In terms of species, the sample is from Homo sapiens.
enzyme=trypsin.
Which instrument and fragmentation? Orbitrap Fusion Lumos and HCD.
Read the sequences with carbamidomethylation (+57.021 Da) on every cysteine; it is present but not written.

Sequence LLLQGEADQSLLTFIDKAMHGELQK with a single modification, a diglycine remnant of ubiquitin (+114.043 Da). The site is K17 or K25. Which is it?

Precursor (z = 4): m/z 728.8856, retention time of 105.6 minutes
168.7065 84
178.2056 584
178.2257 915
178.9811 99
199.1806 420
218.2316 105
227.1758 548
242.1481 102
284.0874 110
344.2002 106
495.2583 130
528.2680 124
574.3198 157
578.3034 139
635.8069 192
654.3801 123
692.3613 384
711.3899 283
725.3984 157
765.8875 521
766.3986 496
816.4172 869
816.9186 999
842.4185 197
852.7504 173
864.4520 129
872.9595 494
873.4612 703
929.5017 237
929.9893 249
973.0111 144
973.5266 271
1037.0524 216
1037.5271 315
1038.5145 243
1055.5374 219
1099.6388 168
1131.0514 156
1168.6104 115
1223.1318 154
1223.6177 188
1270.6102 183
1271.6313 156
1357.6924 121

The answer is K17, corresponding to LLLQGEADQSLLTFIDK[GG]AMHGELQK. The observation of y5 at 574.3198, y6 at 711.3899 and y7 at 842.4185 is consistent with K17 and inconsistent with K25.

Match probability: 99%
Fragment matches: 816.9186 = y13++ M+1 | 816.4172 = y13++ | 873.4612 = y14++ M+1 | 227.1758 = b2 | 765.8875 = y12++ | 872.9595 = y14++ | 199.1806 = a2 | 692.3613 = y11++ | 1037.5271 = b10-H2O | 711.3899 = y6 | 1038.5145 = b10-NH3 | 929.5017 = y15++ | 1055.5374 = b10 | 1037.0524 = y17++ | 842.4185 = y7 | 635.8069 = y10++ | 1270.6102 = y10 | 574.3198 = y5 | 1223.1318 = y21++ | 973.0111 = y16++ | 578.3034 = y9++ | 864.4520 = y14-NH3++ | 654.3801 = b6 | 1168.6104 = b11 | 242.1481 = LQ internal